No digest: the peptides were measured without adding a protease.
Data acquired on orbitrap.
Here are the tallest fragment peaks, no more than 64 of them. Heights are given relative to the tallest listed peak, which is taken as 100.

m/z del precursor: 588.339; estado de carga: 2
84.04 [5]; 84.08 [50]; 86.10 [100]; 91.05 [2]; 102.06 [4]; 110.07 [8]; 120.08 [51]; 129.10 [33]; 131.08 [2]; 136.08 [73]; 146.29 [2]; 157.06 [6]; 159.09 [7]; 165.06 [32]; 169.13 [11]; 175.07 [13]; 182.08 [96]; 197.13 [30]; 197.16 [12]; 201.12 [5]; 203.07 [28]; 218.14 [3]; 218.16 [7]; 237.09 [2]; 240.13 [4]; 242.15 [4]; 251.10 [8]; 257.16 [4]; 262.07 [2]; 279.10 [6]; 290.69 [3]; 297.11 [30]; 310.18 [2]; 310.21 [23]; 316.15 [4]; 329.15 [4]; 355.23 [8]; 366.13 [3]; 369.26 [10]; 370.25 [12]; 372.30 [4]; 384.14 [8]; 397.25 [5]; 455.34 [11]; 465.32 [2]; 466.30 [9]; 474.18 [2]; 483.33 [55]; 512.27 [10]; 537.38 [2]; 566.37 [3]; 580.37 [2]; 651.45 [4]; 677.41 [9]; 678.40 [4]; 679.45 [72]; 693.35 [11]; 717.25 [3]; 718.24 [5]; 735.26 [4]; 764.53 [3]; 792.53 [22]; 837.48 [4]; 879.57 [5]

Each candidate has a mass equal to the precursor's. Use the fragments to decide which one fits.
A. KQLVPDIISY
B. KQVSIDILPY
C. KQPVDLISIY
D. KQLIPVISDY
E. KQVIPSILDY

Answer: D, KQLIPVISDY. Count of matched b and y ions: 4 for A, 2 for B, 2 for C, 11 for D and 5 for E.

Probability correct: 0.99
Fragment assignments: 84.04 -> Q-17 immonium | 84.08 -> K-17 immonium | 86.10 -> L/I immonium | 136.08 -> Y immonium | 169.13 -> int PV-28 | 175.07 -> int SD-28 | 182.08 -> y1 | 197.13 -> int PV | 201.12 -> int IS | 203.07 -> int SD | 240.13 -> b2-17 | 242.15 -> int QL | 257.16 -> b2 | 279.10 -> y2-18 | 290.69 -> b5^2 | 297.11 -> y2 | 310.21 -> int IPV | 316.15 -> int ISD | 355.23 -> int QLI | 366.13 -> y3-18 | 370.25 -> b3 | 384.14 -> y3 | 397.25 -> int PVIS | 455.34 -> a4 | 465.32 -> b4-18 | 466.30 -> b4-17 | 483.33 -> b4 | 512.27 -> int PVISD | 651.45 -> a6 | 679.45 -> b6 | 693.35 -> y6 | 792.53 -> b7 | 879.57 -> b8